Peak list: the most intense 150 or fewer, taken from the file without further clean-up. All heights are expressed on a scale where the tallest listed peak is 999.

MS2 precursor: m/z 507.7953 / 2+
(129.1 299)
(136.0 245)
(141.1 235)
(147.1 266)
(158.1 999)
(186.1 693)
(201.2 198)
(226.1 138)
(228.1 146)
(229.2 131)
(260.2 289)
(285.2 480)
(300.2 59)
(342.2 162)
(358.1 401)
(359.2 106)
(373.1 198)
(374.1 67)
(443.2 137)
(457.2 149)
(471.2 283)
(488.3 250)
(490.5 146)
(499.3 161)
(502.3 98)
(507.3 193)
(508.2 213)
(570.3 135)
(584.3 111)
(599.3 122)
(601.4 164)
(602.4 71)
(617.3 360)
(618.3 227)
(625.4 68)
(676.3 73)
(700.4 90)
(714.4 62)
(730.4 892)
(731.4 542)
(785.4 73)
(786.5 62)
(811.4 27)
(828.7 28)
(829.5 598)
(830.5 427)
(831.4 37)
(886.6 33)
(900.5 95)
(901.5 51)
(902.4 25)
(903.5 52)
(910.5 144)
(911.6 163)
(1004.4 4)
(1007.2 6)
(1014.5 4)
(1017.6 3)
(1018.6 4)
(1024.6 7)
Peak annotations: y1 +K 147.1, y2 +L 260.2, y3 +L 373.1, y4 +D 488.3, y5 +E 617.3, y6 +L 730.4, y7 +V 829.5, y8 +A 900.5, b2 +NA 186.1, b3 +V 285.2, y1-H2O 129.1, y4-NH3 471.2, y5-H2O 599.3, y5-H2O²⁺ 300.2, y7-H2O 811.4, b6-NH3 625.4, a2 158.1, y3 13C 374.1, y6 13C 731.4, y8 13C 901.5
Leading candidate: NAVLEDLLK
Confidence: 0.99
Mods: none; Precursor mass error: +0.3 ppm; Intensity explained: 58%; Backbone bonds with an ion: 8 of 8; Stretches of unproven order: none

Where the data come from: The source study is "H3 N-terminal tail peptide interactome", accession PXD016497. Sample: Xenopus laevis. Recorded for this sample: material: egg extract; extract: biotinylated H3.3 N-terminal tail peptide pull-down, streptavidin beads. Protein digestion was performed with trypsin. Fragment spectra were generated by HCD and measured on Orbitrap Fusion. Fragment tolerance: 0.5 m/z.